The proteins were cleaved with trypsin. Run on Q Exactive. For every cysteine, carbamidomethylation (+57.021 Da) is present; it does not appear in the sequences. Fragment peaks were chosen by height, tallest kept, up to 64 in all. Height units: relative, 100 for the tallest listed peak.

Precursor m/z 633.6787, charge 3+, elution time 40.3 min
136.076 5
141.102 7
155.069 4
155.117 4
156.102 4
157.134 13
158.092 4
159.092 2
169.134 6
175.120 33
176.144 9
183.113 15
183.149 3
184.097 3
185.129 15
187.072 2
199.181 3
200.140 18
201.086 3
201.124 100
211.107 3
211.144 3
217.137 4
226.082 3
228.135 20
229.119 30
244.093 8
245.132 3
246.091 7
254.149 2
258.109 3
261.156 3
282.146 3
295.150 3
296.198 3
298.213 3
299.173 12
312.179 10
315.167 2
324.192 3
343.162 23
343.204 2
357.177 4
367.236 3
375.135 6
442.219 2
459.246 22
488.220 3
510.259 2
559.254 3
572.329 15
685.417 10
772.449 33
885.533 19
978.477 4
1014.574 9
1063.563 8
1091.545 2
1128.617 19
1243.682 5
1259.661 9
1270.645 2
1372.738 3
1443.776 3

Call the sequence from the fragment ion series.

Precursor record: m/z 633.6787 | charge 3+ | neutral mass 1898.014 Da.

Take water plus a proton (19.018) as the start and read the y series from the C-terminus:
y1 175.120: +156.102 = R
y2 312.179: +137.059 = H
y3 459.246: +147.067 = F
y4 572.329: +113.083 = L/I
y5 685.417: +113.088 = L/I
y6 772.449: +87.032 = S
y7 885.533: +113.084 = L/I
y8 1014.574: +129.041 = E
y9 1128.617: +114.043 = N
y10 1259.661: +131.044 = M
y11 1372.738: +113.077 = L/I
y12 1443.776: +71.038 = A
From the last y ion up to MH+: 455.25 = a stretch of undetermined residues

Beginning at a proton (1.007), read the b ions from the N-terminus:
b2 229.119: +228.112 = a gap, perhaps D + L/I, or E + V, or M + P
b3 343.162: +114.043 = N

Across the two ladders, b 343.162 to the complement of y 1443.776: 113.09 = L/I

That gives (228.112 Da)NLALMNELSLLFHR; these steps do not settle the rest. Any L could be I.

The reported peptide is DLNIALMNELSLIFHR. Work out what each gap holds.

Gap 228.112 -> DL (228.111)
Calculated mass 1898.008 Da; observed 1898.014 Da.

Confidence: 0.99
What each peak is: 157.134 (int. IA-CO) | 158.092 (y1-NH3) | 175.120 (y1) | 185.129 (int. IA) | 200.140 (int. LN-CO) | 201.124 (a2) | 211.107 (b2-H2O) | 217.137 (int. LM-CO) | 226.082 (int. NE-H2O) | 228.135 (int. LN) | 229.119 (b2) | 244.093 (int. NE) | 245.132 (int. LM) | 246.091 (int. MN) | 295.150 (y2-NH3) | 298.213 (int. IAL) | 299.173 (int. NIA) | 312.179 (y2) | 315.167 (a3) | 343.162 (b3) | 357.177 (int. NEL) | 375.135 (int. MNE) | 442.219 (y3-NH3) | 459.246 (y3) | 488.220 (int. LMNE) | 510.259 (b5-NH3) | 572.329 (y4) | 685.417 (y5) | 772.449 (y6) | 885.533 (y7) | 1014.574 (y8) | 1128.617 (y9) | 1259.661 (y10) | 1372.738 (y11) | 1443.776 (y12)